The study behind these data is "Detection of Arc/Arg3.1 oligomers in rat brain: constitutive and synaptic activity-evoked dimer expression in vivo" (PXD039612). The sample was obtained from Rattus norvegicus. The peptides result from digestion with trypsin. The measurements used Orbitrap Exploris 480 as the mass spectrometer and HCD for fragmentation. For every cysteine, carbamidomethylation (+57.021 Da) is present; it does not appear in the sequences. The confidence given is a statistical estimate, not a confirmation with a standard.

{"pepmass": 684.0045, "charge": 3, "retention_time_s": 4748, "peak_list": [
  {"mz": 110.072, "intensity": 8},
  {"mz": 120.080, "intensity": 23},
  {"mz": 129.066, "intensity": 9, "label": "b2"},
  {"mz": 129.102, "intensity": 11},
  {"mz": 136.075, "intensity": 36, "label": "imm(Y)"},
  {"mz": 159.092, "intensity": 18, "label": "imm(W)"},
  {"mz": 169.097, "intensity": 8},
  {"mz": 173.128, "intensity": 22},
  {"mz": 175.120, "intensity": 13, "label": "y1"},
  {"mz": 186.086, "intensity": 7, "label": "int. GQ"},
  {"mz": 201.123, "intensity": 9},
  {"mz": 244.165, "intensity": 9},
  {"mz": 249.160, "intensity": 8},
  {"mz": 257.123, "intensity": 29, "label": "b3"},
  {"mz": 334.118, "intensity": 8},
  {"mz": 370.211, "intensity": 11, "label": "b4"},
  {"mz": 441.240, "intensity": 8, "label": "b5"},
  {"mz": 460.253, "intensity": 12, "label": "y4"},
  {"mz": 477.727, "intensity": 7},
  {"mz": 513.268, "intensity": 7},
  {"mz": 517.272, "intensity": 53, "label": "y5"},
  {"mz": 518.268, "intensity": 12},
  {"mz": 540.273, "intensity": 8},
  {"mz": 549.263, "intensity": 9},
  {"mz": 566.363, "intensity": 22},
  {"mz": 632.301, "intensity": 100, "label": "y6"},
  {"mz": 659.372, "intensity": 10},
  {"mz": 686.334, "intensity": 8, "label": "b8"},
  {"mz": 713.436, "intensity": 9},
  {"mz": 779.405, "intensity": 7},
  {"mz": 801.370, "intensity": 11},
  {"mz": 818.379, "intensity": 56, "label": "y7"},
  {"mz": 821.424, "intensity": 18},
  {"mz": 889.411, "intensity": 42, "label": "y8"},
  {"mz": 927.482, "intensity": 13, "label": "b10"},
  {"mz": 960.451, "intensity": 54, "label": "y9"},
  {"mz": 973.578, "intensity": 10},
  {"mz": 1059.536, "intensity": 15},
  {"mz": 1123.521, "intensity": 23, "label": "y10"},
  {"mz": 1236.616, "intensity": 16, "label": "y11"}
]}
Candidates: {"GAQIASTGQLYAAWN(+0.98)GGLDR": "99%"}
Modifications: deamidation on N15
Precursor error: +0.1 ppm
Share of listed intensity explained: 67%
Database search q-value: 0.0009
From protein: Brevican core protein (Bcan, P55068)
Position in protein: 280-299
Species: Rattus norvegicus
Observed mass: 2048.992 Da
Order not fixed by the main ion series: G1-A2, S6-G8, G17-D19